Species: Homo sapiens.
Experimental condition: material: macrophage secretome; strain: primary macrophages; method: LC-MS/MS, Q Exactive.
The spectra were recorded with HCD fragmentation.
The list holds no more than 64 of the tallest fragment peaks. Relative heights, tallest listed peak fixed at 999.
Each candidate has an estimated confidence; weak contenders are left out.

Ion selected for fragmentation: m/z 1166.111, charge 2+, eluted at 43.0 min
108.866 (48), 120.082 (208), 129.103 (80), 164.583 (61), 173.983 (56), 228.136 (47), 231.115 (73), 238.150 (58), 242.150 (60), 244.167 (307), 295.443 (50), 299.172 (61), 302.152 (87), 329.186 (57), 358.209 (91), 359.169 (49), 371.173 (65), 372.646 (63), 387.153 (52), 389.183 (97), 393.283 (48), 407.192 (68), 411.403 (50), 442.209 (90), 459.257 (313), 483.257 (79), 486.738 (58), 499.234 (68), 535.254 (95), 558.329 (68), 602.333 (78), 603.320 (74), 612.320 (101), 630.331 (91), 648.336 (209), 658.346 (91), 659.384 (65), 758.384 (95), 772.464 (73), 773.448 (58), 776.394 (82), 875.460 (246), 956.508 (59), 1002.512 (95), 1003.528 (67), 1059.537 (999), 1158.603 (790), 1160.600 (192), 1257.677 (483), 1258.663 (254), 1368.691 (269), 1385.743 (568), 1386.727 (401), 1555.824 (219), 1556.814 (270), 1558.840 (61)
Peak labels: y10 (1059.537) | y11 (1158.603) | y13 (1385.743) | y12 (1257.677) | y4 (459.257) | y2 (244.167) | y15 M+1 (1556.814) | y13-NH3 (1368.691) | y15 (1555.824) | F immonium (120.082) | y9 (1002.512) | b7-H2O (758.384) | y3 (358.209) | b7 (776.394) | y1-H2O (129.103) | y7 (772.464) | internal-FTAS (407.192) | y5 (558.329) | y6 (659.384) | b2 (299.172) | internal-IQ (242.150) | internal-SAGI (329.186) | internal-VGDD (387.153) | internal-QV (228.136)
Candidates:
1. [+42.0106]-QKFTASAGIQVVGDDLTVTNPK [0.90]
Modifications: acetylation on the N-terminus; Chemical formula: C102H167N27O35; Calculated mass: 2330.2118 Da; Matched intensity: 63%; Bond coverage: 13 of 21; Protein's organism: Homo sapiens; Precursor neutral mass: 2330.207 Da; Order taken from the database: Q1-K2, F3-A7, G8-I9, P21-K22